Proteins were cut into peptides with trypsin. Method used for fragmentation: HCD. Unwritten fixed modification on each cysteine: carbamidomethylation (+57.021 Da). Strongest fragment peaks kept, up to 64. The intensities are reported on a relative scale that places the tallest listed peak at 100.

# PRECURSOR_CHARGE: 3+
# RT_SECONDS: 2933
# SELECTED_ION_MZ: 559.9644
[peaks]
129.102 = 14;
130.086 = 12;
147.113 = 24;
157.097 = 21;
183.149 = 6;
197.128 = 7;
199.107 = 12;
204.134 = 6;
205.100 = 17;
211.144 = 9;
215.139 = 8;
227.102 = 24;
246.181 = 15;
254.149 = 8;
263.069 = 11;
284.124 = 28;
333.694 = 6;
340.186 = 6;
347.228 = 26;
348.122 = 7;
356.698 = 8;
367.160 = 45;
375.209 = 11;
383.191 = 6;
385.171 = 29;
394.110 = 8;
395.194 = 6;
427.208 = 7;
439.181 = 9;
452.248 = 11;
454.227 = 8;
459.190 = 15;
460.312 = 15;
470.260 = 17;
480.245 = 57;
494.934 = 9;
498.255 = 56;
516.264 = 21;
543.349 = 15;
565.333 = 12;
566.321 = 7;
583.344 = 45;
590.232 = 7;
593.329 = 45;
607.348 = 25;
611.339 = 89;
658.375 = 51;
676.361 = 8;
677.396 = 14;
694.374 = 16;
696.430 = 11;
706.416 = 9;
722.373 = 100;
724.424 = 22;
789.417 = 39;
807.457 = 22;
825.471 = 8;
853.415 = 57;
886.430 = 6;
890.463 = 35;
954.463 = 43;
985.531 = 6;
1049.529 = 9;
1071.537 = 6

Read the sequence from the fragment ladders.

The 3+ precursor ion, m/z 559.9644, has neutral mass 1676.871 Da.

y series, read from the C-terminus, beginning at water plus a proton (19.018):
y1 147.113: +128.095 = K
y2 246.181: +99.068 = V
y3 347.228: +101.047 = T
y4 460.312: +113.084 = L/I
y5 607.348: +147.036 = M(+15.99)
y6 722.373: +115.025 = D
y7 853.415: +131.042 = M
y8 954.463: +101.048 = T
Final y -> MH+: 723.42 = an open gap

b series, read from the N-terminus, starting from a proton (1.007):
b2 211.144: +210.137 = possibly L/I + P
b3 340.186: +129.042 = E
b5 498.255: +158.069 = possibly A + S, or G + T
b6 611.339: +113.084 = L/I
b7 724.424: +113.085 = L/I
b8 825.471: +101.047 = T
b10 1071.537: +246.066 = possibly D + M

Combined: (210.137 Da)E(158.069 Da)LLTMDM[+15.9949]LTVK. These steps give only the mass of each gap. Leu and Ile weigh the same, so both are written L.

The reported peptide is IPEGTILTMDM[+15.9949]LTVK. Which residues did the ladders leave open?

- IP: calculated 210.137, observed 210.137
- GT: calculated 158.069, observed 158.069
Whole peptide: calculated 1676.873 Da, measured 1676.871.

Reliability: confident, 98%
Peak labels: 722.373 = y6; 611.339 = b6; 853.415 = y7; 480.245 = b5-H2O; 498.255 = b5; 658.375 = y6-CH4SO; 593.329 = b6-H2O; 583.344 = a6; 954.463 = y8; 789.417 = y7-CH4SO; 890.463 = y8-CH4SO; 385.171 = int PEGT; 284.124 = int PEG; 347.228 = y3; 607.348 = y5; 147.113 = y1; 227.102 = int PE; 807.457 = b8-H2O; 724.424 = b7; 470.260 = a5; 246.181 = y2; 460.312 = y4; 543.349 = y5-CH4SO; 129.102 = y1-H2O; 130.086 = y1-NH3; 199.107 = int PE-CO; 263.069 = int DM[+15.9949]; 696.430 = a7; 1049.529 = y9-H2O; 211.144 = b2; 706.416 = b7-H2O; 394.110 = int MDM[+15.9949]; 215.139 = int TI; 825.471 = b8; 427.208 = y7++; 197.128 = int TI-H2O; 348.122 = int TMD; 183.149 = a2; 1071.537 = b10; 340.186 = b3